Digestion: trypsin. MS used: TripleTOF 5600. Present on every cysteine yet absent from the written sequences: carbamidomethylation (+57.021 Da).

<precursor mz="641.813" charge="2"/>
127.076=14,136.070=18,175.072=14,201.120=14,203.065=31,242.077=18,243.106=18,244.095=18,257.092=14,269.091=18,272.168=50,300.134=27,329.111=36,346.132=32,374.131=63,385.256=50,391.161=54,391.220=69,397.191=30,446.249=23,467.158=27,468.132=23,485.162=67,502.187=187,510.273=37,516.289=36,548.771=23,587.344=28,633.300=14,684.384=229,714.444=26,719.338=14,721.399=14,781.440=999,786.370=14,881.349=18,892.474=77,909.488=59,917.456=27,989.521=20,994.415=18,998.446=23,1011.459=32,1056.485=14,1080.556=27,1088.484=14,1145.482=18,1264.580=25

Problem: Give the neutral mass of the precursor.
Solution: 1281.611 Da, calculated as (m/z − 1.00728) × 2.

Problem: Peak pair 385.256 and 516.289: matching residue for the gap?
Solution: The gap equals 131.033 and corresponds to methionine (M), which has a residue mass of 131.040.

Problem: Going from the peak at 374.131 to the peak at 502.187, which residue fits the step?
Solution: The interval measures 128.056 and matches glutamine (Q), residue mass 128.059.

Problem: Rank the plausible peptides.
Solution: DSGNQPPAMLPR
How sure: 99%

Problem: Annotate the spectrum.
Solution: 272.17 y2+; 385.26 y3+; 516.29 y4+; 587.34 y5+; 684.38 y6+; 781.44 y7+; 391.22 y7++; 909.49 y8+; 1080.56 y10+; 203.07 b2+; 374.13 b4+; 502.19 b5+; 1011.46 b10+; 892.47 y8-NH3+; 242.08 b3-H2O+; 485.16 b5-NH3+; 881.35 b9-NH3+; 994.42 b10-NH3+; 175.07 a2+; 346.13 a4+; 633.30 precursor-NH3++; 243.11 int(NQ); 300.13 int(PAM); 397.19 int(PPAM); 510.27 int(PPAML)

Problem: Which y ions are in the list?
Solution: y2, y3, y4, y5, y6, y7, y8 and y10.

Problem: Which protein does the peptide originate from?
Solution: Glutathione S-transferase kappa 1 (A0A480THA1), residues 101 to 112 (other genes whose proteins hold it: 3).

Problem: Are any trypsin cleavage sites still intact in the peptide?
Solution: No missed cleavages.